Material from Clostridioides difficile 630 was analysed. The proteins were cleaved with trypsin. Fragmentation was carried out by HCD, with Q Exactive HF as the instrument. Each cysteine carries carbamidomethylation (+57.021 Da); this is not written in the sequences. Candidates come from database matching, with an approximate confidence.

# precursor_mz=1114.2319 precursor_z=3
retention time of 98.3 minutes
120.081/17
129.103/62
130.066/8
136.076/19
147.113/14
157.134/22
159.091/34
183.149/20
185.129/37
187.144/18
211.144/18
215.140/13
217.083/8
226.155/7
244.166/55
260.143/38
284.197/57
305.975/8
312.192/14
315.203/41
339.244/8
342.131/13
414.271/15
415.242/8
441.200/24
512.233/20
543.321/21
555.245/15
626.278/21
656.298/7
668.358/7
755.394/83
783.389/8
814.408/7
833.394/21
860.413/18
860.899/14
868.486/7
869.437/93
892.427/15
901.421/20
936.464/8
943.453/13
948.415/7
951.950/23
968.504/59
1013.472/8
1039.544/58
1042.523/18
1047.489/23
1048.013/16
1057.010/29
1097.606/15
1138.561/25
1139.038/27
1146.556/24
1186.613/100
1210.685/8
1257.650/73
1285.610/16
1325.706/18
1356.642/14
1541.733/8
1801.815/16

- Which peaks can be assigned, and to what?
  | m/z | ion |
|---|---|
| 147.11 | y1 |
| 244.17 | y2 |
| 315.20 | y3 |
| 414.27 | y4 |
| 755.39 | y7 |
| 869.44 | y8 |
| 968.50 | y9 |
| 1039.54 | y10 |
| 1186.61 | y11 |
| 1257.65 | y12 |
| 185.13 | b2 |
| 284.20 | b3 |
| 415.24 | b4 |
| 1097.61 | b10 |
| 1210.69 | b11 |
| 1325.71 | b12 |
| 1042.52 | b18++ |
| 129.10 | y1-H2O |
| 226.16 | y2-H2O |
| 1285.61 | y23-H2O++ |
| 157.13 | a2 |
| 183.15 | internal PI-CO |
| 211.14 | internal PI |
| 217.08 | internal DT |
| 260.14 | internal MK |
| 342.13 | internal PDE |
| 441.20 | internal PDEV |
| 512.23 | internal PDEVA |
| 668.36 | internal PIDTQL |
| 120.08 | imm. F |
| 159.09 | imm. W |

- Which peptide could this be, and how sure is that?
  ALVMKPIDTQLDTELDNWAFAVNPDEVAPK, 0.99

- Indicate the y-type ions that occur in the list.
  y1, y2, y3, y4, y7, y8, y9, y10, y11 and y12.

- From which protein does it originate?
  Pyruvate:ferredoxin oxidoreductase (pfo, Q183B6), residues 761 to 790.

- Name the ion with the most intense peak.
  That peak, m/z 1186.613, is y11: the last 11 residues (FAVNPDEVAPK), charge 1+.

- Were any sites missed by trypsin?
  No missed cleavages.